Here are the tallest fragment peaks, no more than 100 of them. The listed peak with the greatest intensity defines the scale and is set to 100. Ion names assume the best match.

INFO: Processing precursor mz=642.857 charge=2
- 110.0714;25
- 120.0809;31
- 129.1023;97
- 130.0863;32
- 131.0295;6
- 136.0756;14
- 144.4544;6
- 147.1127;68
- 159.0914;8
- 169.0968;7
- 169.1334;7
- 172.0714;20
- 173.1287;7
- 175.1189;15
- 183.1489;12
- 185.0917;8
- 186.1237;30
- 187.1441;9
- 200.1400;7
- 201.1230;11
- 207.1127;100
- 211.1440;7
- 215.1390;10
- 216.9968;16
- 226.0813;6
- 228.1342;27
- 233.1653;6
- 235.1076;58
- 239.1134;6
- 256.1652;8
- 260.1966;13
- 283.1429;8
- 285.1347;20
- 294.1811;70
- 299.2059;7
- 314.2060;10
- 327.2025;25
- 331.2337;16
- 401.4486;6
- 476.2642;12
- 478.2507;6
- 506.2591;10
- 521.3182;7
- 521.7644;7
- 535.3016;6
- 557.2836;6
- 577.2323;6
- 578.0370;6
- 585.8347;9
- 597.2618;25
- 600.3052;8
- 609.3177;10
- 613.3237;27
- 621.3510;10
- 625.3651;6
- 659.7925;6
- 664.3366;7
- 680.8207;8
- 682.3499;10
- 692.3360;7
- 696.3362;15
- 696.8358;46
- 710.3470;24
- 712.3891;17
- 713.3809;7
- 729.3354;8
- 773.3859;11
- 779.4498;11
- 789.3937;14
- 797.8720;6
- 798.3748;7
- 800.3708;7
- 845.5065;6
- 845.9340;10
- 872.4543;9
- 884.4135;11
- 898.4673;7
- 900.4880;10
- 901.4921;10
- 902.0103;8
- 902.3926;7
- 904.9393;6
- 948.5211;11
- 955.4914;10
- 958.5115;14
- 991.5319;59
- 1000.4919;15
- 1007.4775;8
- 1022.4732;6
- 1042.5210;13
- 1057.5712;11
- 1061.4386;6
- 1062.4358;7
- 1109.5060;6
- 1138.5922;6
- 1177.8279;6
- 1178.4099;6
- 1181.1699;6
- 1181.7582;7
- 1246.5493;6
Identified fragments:
120.0809  imm F
129.1023  y1-H2O
130.0863  y1-NH3
147.1127  y1
200.1400  a2
228.1342  b2
294.1811  y2
299.2059  a3
327.2025  b3
506.2591  y4
585.8347  y10 2+
779.4498  b7
958.5115  y8
991.5319  b9
1057.5712  y9
1138.5922  b10
Best hit: [Carbamyl]-ALVQRPAPDFK
P(correct): 85%
Other candidates: none
Formula: C58H93N17O16; Calculated monoisotopic mass: 1283.6986 Da; Matched intensity: 32%; Bond coverage: 6 of 10; Measured neutral mass: 1283.699 Da; Order not fixed by the main ion series: Q4-A7, P8-D9

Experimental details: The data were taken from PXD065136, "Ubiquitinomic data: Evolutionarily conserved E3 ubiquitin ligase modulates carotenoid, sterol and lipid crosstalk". The sample was taken from Phaffia rhodozyma. Conditions of this sample: strain: CBS 6938; material: cells; time: 12 h culture; extract: K-ε-GG ubiquitin remnant peptide enrichment. Protease for the digest: trypsin. Instrument: Q Exactive HF-X; fragmentation: HCD.